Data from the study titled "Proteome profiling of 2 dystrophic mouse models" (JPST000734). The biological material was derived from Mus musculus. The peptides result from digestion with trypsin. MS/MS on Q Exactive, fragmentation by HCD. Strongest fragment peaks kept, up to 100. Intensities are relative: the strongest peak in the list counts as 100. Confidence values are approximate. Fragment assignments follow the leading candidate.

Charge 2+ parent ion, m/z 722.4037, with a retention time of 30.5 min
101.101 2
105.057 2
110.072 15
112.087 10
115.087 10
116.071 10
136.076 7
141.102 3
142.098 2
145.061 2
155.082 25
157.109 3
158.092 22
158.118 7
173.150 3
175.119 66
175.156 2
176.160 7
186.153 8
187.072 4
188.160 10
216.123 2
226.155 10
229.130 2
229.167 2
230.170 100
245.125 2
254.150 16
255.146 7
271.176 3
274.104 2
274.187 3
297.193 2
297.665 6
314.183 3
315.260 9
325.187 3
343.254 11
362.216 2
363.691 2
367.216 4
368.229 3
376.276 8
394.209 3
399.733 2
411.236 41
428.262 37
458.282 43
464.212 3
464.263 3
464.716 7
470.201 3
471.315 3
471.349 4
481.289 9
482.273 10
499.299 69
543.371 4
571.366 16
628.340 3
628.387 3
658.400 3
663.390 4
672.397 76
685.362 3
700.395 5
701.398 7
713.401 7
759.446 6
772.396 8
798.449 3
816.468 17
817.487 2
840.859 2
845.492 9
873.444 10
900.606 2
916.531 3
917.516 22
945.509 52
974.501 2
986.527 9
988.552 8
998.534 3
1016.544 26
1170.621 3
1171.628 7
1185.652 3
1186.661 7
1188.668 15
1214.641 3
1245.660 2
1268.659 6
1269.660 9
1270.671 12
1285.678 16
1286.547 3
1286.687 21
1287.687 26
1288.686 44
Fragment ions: imm. R-NH3 112.087, int SG 145.061, int PG 155.082, y1-H2O 157.109, y1-NH3 158.092, y1 175.119, int GE 187.072, tag ion 230.170, int PGV 254.150, int SGE 274.104, y2 274.187, y3-NH3 314.183, int APGV 325.187, b5-H2O++ 399.733, y4-NH3 411.236, y4 428.262, b1 458.282, y5-NH3 482.273, y5 499.299, a2 543.371, b2 571.366, y6 628.340, y7 685.362, precursor-H2O++ 713.401, b4 759.446, y8 772.396, b5-H2O 798.449, b5 816.468, y9 873.444, a6 917.516, b6 945.509, y10 986.527, a7 988.552, b7-H2O 998.534, b7 1016.544, b9 1170.621
Best candidate: (+229.16)-K(+100.02)LTSGEAPGVR (0.90)
PTMs: a TMT 6/10/11-plex tag on the N-terminus and succinylation on K1; Chemical formula: C59[13C]4H107N16[15N]O21; Theoretical neutral mass: 1442.7932 Da; Mass error: -0.2 ppm; Explained intensity: 57%; Source protein: Titin (Ttn, A2ASS6); Taxon: Mus musculus; Precursor neutral mass: 1442.793 Da; Specificity: one end was not made by the enzyme; Order not fixed by the main ion series: P8-G9